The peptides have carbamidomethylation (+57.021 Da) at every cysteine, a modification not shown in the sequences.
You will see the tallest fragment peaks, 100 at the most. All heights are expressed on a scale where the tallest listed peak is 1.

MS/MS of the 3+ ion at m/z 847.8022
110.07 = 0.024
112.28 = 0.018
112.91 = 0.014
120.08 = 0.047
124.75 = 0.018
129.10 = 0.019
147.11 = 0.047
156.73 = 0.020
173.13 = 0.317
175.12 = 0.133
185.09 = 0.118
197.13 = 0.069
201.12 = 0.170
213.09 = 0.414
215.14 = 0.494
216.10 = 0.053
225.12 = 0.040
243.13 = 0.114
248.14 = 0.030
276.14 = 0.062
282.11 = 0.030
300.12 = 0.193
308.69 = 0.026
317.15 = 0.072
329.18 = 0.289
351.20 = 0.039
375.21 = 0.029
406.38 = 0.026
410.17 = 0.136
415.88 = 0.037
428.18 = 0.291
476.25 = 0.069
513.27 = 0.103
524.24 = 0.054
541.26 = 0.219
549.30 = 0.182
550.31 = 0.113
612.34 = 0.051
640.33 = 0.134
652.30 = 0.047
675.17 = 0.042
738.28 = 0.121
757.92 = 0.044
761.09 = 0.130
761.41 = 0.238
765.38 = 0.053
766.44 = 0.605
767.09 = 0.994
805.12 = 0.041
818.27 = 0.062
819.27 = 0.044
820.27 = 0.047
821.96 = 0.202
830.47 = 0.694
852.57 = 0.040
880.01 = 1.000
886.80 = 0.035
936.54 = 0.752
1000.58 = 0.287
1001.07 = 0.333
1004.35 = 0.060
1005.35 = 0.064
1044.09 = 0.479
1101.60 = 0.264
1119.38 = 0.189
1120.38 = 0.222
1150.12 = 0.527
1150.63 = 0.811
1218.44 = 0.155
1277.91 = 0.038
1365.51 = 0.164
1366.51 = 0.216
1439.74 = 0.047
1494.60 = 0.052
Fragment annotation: 175.12: y1; 185.09: internal PD-28; 213.09: internal PD; 215.14: a2; 216.10: internal SQ; 225.12: b2-18; 243.13: b2; 282.11: internal PDS-18; 300.12: internal PDS; 329.18: internal SQL; 428.18: internal PDSQ; 524.24: b5-18; 541.26: internal PDSQL; 640.33: internal PDSQLV; 652.30: b6-18; 757.92: y12-17(2+); 765.38: b7-18; 766.44: y12(2+); 767.09: y19(3+); 821.96: y13-17(2+); 830.47: y13(2+); 880.01: y14(2+); 936.54: y15(2+); 1000.58: y16(2+); 1044.09: y17(2+); 1101.60: y18(2+); 1150.12: y19(2+); 1150.63: y19(2+) M+1
Peptide: ELPDSQLVQPLVYMERLELIR (90%)
Chemical formula: C114H189N29O34S
Calculated monoisotopic mass: 2540.3672 Da
Matched intensity: 70%
Protein: Carbohydrate sulfotransferase 10 (CHST10, O43529)
Organism: Homo sapiens
Precursor neutral mass: 2540.385 Da

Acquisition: Sampled organism(s): Homo sapiens. The sample was digested using trypsin. Dissociation method: HCD.